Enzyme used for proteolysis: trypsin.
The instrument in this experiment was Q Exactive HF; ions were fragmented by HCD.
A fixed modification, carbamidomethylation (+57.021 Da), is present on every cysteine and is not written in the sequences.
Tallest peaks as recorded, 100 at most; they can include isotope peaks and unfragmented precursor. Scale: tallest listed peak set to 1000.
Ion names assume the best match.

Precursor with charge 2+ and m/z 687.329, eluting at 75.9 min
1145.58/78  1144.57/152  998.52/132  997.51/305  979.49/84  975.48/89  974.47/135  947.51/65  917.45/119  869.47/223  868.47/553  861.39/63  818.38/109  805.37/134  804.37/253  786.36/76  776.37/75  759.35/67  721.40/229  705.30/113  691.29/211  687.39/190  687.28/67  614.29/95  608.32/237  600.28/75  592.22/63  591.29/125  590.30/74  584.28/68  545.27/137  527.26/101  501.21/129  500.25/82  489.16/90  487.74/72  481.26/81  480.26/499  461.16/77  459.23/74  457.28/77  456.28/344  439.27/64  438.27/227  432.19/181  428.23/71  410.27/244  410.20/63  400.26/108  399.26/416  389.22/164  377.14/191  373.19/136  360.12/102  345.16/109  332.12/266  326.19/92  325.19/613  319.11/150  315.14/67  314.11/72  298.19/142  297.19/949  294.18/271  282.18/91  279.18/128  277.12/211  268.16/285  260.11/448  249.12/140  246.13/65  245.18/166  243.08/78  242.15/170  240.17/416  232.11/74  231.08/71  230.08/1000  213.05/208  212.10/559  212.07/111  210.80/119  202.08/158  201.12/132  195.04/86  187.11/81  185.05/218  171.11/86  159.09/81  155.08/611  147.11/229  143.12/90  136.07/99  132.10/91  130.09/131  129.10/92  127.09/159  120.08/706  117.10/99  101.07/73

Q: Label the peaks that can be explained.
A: 147.11 is y1+ +K, 294.18 is y2+ +F, 480.26 is y3+ +W, 608.32 is y4+ +Q, 721.40 is y5+ +L, 868.47 is y6+ +F, 997.51 is y7+ +E, 1144.57 is y8+ +F, 230.08 is b2+ +DN, 377.14 is b3+ +F, 129.10 is y1-H2O+, 130.09 is y1-NH3+, 590.30 is y4-H2O+, 591.29 is y4-NH3+, 979.49 is y7-H2O+, 212.07 is b2-H2O+, 213.05 is b2-NH3+, 360.12 is b3-NH3+, 489.16 is b4-NH3+, 202.08 is a2+, 389.22 is internal-FLQ, 428.23 is internal-LQW, 101.07 is Q immonium, 120.08 is F immonium, 159.09 is W immonium, 231.08 is b2+ iso1, 481.26 is y3+ iso1, 869.47 is y6+ iso1, 998.52 is y7+ iso1, 1145.58 is y8+ iso1

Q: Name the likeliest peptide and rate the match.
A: DNFEFLQWFK - 99%